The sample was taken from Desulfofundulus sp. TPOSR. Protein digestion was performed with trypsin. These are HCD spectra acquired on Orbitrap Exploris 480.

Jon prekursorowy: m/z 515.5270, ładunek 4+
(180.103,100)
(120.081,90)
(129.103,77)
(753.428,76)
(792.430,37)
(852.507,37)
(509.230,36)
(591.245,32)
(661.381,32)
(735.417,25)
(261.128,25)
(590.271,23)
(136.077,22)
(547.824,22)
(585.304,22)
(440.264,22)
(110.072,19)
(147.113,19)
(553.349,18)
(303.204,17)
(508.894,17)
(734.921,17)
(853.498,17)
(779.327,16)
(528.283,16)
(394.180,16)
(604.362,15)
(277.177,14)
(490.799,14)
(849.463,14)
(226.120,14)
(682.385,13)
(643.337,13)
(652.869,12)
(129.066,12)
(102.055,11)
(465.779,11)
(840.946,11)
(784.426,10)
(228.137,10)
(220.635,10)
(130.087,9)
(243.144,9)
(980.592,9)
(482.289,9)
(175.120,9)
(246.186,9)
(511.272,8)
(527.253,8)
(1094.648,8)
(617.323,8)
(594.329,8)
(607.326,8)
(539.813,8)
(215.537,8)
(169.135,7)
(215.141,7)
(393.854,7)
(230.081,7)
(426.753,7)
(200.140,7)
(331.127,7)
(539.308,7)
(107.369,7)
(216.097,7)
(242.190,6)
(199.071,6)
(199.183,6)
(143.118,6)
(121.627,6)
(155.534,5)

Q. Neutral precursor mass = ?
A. Take the m/z, subtract 1.00728, multiply what remains by 4, and you get 2058.079 Da.

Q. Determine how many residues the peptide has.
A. 18 amino acid residues.

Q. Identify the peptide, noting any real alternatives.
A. IM[+15.9949]TNDFNLNKVAELHGVK [good]

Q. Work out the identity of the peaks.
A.
120.081,imm F
129.103,y1-H2O+
753.428,y7+
792.430,y14++
852.507,y8+
591.245,b5+
661.381,y12++
735.417,y7-H2O+
261.128,b2+
547.824,y10++
440.264,y4+
110.072,imm H
147.113,y1+
553.349,y5+
303.204,y3+
734.921,y13++
604.362,y11++
277.177,y5++
490.799,y9++
849.463,y15++
682.385,y6+
652.869,y12-NH3++
102.055,imm E
840.946,y15-NH3++
228.137,y6+++
220.635,y4++
130.087,y1-NH3+
243.144,internal NK
980.592,y9+
482.289,y9-NH3++
246.186,y2+
511.272,precursor-NH3++++
1094.648,y10+
539.813,y10-NH3++ iso1
426.753,y8++
331.127,internal TND
539.308,y10-NH3++
216.097,internal TN